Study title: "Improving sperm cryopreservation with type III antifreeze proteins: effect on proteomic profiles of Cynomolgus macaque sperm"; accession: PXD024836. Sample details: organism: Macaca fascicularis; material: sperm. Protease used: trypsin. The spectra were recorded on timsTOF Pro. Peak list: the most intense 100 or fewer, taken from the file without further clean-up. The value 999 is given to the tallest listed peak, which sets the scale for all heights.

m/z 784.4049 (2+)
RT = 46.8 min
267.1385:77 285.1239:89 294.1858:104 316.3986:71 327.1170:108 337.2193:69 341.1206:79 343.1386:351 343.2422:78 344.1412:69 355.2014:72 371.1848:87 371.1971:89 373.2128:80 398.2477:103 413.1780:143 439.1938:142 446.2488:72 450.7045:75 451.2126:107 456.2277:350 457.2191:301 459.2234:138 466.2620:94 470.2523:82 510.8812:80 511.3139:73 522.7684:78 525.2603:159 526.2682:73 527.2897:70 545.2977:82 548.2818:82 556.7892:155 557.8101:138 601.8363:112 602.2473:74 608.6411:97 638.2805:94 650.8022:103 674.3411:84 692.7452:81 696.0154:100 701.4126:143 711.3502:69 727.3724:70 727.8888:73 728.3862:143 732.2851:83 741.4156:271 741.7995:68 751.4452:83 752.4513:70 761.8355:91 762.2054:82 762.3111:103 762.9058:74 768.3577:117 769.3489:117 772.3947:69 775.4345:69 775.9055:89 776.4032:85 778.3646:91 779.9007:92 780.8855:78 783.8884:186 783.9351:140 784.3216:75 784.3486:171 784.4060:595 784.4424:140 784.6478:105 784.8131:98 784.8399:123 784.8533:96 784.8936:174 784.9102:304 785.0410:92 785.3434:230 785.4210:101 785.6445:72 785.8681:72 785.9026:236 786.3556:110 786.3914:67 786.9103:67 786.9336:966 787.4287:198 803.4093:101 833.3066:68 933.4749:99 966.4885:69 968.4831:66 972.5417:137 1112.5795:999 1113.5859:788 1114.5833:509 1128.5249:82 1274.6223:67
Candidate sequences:
#1 NPMIPAENIENVVK | fairly high, 90%
Mods: none | Monoisotopic mass: 1566.8076 Da | Error: -7.9 ppm | Backbone bonds with an ion: 4 of 13 | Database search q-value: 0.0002 | Order taken from the database: P2-M3, P5-N8, I9-K14
Annotated peaks: 343.14 b3, 344.14 b3 isotope, 439.19 b4-17, 456.23 b4, 525.26 internal PAENI, 526.27 internal PAENI isotope, 548.28 y10-17^2, 556.79 y10^2, 701.41 y6, 727.37 y13^2, 775.91 parent-17^2, 776.40 parent-17^2 isotope, 784.41 parent^2, 1112.58 y10, 1113.59 y10 isotope, 1114.58 y10 2nd isotope